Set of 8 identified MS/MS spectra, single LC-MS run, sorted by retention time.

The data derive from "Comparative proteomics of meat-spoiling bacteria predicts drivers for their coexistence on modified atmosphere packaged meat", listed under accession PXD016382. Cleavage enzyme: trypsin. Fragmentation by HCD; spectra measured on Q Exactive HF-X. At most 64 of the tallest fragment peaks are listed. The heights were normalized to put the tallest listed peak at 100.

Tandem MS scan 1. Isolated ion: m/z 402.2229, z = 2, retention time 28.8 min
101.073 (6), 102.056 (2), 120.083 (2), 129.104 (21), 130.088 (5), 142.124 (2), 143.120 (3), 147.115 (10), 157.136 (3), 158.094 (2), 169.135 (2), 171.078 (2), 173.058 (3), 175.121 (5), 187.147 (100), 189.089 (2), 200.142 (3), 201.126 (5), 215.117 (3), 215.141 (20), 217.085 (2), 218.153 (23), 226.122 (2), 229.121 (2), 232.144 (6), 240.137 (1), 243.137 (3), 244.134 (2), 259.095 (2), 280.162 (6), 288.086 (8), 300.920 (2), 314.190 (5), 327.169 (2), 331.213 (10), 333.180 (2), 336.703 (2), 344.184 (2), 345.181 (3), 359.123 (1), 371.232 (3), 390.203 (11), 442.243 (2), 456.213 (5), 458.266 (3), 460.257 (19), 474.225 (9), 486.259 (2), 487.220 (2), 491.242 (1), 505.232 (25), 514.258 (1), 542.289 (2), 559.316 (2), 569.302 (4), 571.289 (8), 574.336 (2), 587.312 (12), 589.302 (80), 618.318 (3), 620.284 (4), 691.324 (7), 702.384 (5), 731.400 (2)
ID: TLEEVGR
Confidence in the match: confident, 99%
Next best: none
Modified residues: none
Elemental formula: C33H58N10O13
Error: +15.9 ppm
Matched intensity: 56%
Organism: Leuconostoc gelidum
Fragment matches: 187.147 a2, 589.302 y5, 215.141 b2, 460.257 y4, 331.213 y3, 571.289 y5-H2O, 232.144 y2, 702.384 y6, 201.126 internal EV-CO, 175.121 y1, 314.190 y3-NH3, 243.137 internal LE, 215.117 y2-NH3, 259.095 internal EE, 229.121 internal EV, 442.243 y4-H2O, 102.056 immonium E, 344.184 b3, 158.094 y1-NH3
Looks chimeric with: TDKELIDGDAK [z=3] - 147.115 y1, 217.085 b2, 218.153 y2, 333.180 y3, 345.181 b3, 390.203 y4, 474.225 b4, 505.232 y5, 587.312 b5, 618.318 y6, 731.400 y7

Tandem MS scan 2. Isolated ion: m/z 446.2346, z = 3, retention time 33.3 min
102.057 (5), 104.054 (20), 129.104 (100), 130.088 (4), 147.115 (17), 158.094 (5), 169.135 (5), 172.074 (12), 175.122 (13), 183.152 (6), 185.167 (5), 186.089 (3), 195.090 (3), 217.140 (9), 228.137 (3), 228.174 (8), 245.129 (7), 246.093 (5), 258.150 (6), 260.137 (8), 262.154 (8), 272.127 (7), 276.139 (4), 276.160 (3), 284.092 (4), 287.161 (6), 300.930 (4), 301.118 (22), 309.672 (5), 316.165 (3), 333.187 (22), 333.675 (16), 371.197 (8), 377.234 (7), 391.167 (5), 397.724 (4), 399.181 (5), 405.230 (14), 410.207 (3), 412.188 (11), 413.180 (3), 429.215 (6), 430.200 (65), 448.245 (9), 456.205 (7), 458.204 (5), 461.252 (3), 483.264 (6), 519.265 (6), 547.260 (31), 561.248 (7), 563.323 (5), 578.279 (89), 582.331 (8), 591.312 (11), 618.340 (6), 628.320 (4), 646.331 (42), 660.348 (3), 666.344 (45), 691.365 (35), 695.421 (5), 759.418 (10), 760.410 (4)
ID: M(+15.99)KDGVVIMNASR
Confidence in the match: confident, 99%
Next best: none
Modified residues: oxidation on M1
Elemental formula: C54H97N17O18S2
Error: +13.5 ppm
Matched intensity: 43%
Fragment matches: 578.279 y5, 646.331 b6, 691.365 y6, 547.260 b5, 333.187 y3, 104.054 immonium M, 175.122 y1, 759.418 b7, 371.197 internal DGVV, 262.154 y2, 582.331 b6-CH4SO, 561.248 y5-NH3, 272.127 internal DGV, 245.129 y2-NH3, 519.265 a5, 483.264 b5-CH4SO, 158.094 y1-NH3, 695.421 b7-CH4SO, 246.093 internal MN, 391.167 b3, 276.139 b2, 628.320 b6-H2O, 316.165 y3-NH3, 186.089 internal NA

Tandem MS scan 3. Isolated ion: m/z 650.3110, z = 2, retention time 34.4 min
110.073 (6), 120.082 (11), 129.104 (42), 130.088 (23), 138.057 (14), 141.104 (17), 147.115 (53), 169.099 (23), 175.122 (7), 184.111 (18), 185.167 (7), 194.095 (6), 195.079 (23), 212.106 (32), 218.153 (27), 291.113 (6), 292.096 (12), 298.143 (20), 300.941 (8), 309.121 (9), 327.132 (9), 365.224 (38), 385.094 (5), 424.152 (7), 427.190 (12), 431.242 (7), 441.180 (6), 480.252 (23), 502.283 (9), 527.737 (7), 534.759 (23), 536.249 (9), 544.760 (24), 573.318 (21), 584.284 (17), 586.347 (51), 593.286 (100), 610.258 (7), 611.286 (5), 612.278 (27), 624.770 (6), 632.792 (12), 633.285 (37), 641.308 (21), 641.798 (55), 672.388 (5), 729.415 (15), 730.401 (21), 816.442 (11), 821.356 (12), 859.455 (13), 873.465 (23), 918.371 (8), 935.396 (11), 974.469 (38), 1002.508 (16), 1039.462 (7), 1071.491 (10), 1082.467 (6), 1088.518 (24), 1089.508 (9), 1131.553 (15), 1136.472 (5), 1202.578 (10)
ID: NPNDEHLDFAK
Confidence in the match: confident, 99%
Next best: none
Modified residues: none
Elemental formula: C56H82N16O20
Error: +14.1 ppm
Matched intensity: 59%
Fragment matches: 593.286 y10++, 641.798 precursor-NH3++, 147.115 y1, 129.104 y1-H2O, 974.469 y8, 365.224 y3, 212.106 b2, 218.153 y2, 1088.518 y9, 544.760 y9++, 130.088 y1-NH3, 480.252 y4, 195.079 b2-NH3, 730.401 y6, 641.308 precursor-H2O++, 184.111 a2, 584.284 y10-H2O++, 120.082 immonium F, 935.396 b8, 1071.491 y9-NH3, 327.132 internal PND, 309.121 b3-NH3, 536.249 y9-NH3++, 918.371 b8-NH3, 424.152 b4-NH3, 110.073 immonium H, 1082.467 b9, 441.180 b4, 194.095 b2-H2O, 1136.472 b10-NH3

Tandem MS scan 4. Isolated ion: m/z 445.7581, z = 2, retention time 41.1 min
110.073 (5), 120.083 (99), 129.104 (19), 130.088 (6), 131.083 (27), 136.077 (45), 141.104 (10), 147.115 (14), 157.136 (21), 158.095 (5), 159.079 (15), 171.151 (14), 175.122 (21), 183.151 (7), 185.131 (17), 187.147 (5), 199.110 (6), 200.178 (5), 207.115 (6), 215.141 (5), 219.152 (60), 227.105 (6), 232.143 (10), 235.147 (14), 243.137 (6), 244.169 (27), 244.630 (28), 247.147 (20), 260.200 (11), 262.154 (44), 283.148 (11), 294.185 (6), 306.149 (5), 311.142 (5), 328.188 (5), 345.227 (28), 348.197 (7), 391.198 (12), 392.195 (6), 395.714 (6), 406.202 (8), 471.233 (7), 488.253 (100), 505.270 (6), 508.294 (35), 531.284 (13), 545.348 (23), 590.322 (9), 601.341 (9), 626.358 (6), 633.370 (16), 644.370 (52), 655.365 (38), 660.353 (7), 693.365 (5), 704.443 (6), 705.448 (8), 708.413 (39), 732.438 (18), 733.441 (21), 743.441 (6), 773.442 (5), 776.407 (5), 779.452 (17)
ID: FVLADTPK
Confidence in the match: confident, 99%
Next best: none
Modified residues: none
Elemental formula: C42H67N9O12
Error: +12.0 ppm
Matched intensity: 29%
Fragment matches: 120.083 immonium F, 219.152 a2, 644.370 y6, 244.169 y2, 247.147 b2, 129.104 y1-H2O, 147.115 y1, 531.284 y5, 743.441 y7, 130.088 y1-NH3, 626.358 y6-H2O, 328.188 y3-NH3

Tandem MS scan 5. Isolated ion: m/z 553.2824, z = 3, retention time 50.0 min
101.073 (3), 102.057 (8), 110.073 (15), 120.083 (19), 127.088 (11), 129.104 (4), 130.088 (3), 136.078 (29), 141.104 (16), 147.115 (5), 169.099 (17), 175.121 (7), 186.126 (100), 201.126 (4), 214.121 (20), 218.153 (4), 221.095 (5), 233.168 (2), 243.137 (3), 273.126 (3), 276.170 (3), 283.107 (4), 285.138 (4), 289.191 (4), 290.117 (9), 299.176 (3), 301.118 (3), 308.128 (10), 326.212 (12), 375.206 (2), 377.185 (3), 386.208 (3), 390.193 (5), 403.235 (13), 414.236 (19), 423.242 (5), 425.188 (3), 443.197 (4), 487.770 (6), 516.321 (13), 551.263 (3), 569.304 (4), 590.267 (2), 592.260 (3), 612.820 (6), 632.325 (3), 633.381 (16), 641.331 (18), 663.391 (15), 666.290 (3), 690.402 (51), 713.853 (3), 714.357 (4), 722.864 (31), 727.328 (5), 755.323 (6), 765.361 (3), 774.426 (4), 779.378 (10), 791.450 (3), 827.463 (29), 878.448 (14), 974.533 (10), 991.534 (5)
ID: NVYGSYFHGPIFTR
Confidence in the match: confident, 99%
Next best: none
Modified residues: none
Elemental formula: C79H108N20O20
Error: +12.3 ppm
Matched intensity: 65%
Fragment matches: 186.126 a2, 690.402 y6, 722.864 y12++, 136.078 immonium Y, 827.463 y7, 214.121 b2, 120.083 immonium F, 414.236 y7++, 641.331 y11++, 633.381 y5, 110.073 immonium H, 308.128 internal YGS, 974.533 y8, 290.117 internal YGS-H2O, 175.121 y1, 487.770 y8++, 612.820 y10++, 221.095 internal YG, 423.242 y3, 569.304 y9++, 714.357 y12-NH3++, 285.138 internal FH, 632.325 y11-H2O++, 276.170 y2, 713.853 y12-H2O++, 377.185 b3
Looks chimeric with: LGEHNIDVLEGNEQFINAAK [z=4] - 147.115 y1, 218.153 y2, 289.191 y3, 403.235 y4, 516.321 y5, 551.263 b5, 663.391 y6, 779.378 b7, 791.450 y7, 878.448 b8, 991.534 b9

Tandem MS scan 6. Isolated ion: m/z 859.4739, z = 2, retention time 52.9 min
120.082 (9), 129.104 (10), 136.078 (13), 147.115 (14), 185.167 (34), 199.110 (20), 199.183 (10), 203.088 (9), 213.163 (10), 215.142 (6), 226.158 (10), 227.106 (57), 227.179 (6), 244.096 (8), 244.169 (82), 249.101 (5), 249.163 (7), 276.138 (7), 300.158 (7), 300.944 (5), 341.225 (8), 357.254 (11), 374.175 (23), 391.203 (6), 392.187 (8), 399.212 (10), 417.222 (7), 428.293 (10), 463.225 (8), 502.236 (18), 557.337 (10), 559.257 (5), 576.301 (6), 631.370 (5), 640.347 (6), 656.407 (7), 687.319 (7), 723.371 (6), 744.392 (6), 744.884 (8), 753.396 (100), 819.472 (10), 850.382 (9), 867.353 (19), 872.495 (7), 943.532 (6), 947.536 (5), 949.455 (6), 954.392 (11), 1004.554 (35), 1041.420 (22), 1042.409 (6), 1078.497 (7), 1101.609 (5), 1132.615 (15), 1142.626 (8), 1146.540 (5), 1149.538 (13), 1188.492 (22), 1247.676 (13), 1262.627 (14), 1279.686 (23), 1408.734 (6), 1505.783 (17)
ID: VIPEFQGQYVEALPK
Confidence in the match: confident, 99%
Next best: none
Modified residues: none
Elemental formula: C81H124N18O23
Error: +14.3 ppm
Matched intensity: 69%
Fragment matches: 753.396 y13++, 244.169 y2, 227.106 internal PE, 1004.554 y9, 185.167 a2, 374.175 internal PEF, 1279.686 y11, 199.110 internal PE-CO, 502.236 internal PEFQ, 1505.783 y13, 1132.615 y10, 147.115 y1, 136.078 immonium Y, 357.254 y3, 213.163 b2, 428.293 y4, 819.472 y7, 557.337 y5, 226.158 y2-H2O, 129.104 y1-H2O, 120.082 immonium F, 744.884 y13-NH3++, 463.225 internal YVEA, 392.187 internal YVE, 687.319 internal PEFQGQ, 656.407 y6, 276.138 internal FQ, 300.158 internal VEA, 744.392 y13-H2O++, 640.347 y11++, 391.203 internal QYV, 1408.734 y12, 947.536 y8, 559.257 internal PEFQG

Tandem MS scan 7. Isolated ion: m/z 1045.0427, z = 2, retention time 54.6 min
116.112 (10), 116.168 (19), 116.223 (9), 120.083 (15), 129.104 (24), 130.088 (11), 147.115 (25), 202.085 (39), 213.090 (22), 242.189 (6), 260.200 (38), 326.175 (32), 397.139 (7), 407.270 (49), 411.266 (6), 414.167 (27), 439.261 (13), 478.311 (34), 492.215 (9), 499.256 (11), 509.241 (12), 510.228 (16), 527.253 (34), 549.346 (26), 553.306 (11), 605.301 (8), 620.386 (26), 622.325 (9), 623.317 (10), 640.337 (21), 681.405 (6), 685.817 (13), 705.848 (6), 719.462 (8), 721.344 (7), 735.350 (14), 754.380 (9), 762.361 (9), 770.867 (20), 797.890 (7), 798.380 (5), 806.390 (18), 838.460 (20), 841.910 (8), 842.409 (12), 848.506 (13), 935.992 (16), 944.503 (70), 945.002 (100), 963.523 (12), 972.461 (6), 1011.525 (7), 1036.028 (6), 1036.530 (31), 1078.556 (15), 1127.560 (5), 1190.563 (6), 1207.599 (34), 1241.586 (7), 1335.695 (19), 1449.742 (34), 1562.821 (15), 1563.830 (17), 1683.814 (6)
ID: SNPDLLNKEDDEVAAAFLK
Confidence in the match: confident, 99%
Next best: none
Modified residues: none
Elemental formula: C91H145N23O33
Error: +15.9 ppm
Matched intensity: 91%
Fragment matches: 945.002 y17++ M+1, 944.503 y17++, 407.270 y3, 202.085 b2, 260.200 y2, 1207.599 y11, 527.253 b5, 1449.742 y13, 478.311 y4, 326.175 internal PDL, 1036.530 precursor-NH3++, 414.167 b4, 549.346 y5, 620.386 y6, 147.115 y1, 129.104 y1-H2O, 213.090 internal PD, 640.337 b6, 838.460 y15++, 770.867 b14++, 1335.695 y12, 806.390 b15++, 1563.830 y14 M+1, 510.228 b5-NH3, 935.992 y17-NH3++, 120.083 immonium F, 1562.821 y14, 1078.556 y10, 735.350 b13++, 439.261 internal PDLL, 848.506 y8, 685.817 b12++, 509.241 b5-H2O, 963.523 y9, 842.409 b16++ M+1, 130.088 y1-NH3, 499.256 a5, 553.306 internal PDLLN, 623.317 b6-NH3, 762.361 b14-NH3++, 622.325 b6-H2O, 754.380 b7, 841.910 b16++, 719.462 y7, 1241.586 b11, 397.139 b4-NH3, 1011.525 b9, 681.405 internal PDLLNK, 1036.028 precursor-H2O++, 242.189 y2-H2O, 1190.563 y11-NH3

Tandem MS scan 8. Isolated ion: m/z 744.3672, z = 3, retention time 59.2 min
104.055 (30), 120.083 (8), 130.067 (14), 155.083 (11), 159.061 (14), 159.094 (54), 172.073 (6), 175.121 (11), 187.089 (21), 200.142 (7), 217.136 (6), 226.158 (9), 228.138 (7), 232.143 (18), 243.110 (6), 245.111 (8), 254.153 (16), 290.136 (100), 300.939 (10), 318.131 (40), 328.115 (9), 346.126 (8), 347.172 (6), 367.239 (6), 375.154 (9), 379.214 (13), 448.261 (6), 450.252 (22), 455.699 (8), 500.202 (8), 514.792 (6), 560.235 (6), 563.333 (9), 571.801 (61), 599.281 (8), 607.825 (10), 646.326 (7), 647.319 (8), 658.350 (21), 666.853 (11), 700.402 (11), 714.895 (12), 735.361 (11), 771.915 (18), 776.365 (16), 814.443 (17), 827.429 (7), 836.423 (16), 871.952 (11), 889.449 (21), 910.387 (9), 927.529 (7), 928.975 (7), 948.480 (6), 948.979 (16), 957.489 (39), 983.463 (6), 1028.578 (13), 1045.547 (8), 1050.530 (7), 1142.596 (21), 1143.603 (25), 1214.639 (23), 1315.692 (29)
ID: MWGNAENLTADTLNHLAGFR
Confidence in the match: confident, 99%
Next best: none
Modified residues: none
Elemental formula: C97H147N29O30S
Error: +9.3 ppm
Matched intensity: 62%
Fragment matches: 290.136 a2, 159.094 immonium W, 318.131 b2, 957.489 y18++, 104.055 immonium M, 1315.692 y12, 1143.603 y10, 1214.639 y11, 450.252 y4, 658.350 y12++, 771.915 y14++, 814.443 y7, 948.979 y18-NH3++, 379.214 y3, 1028.578 y9, 714.895 y13++, 871.952 y16++, 175.121 y1, 700.402 y6, 607.825 y11++, 563.333 y5, 375.154 b3, 120.083 immonium F, 927.529 y8, 228.138 internal NL, 827.429 y15-H2O++, 1050.530 y19++, 200.142 internal NL-CO, 928.975 y17++, 948.480 y18-H2O++, 514.792 y9++, 172.073 internal GN, 560.235 b5, 243.110 internal GNA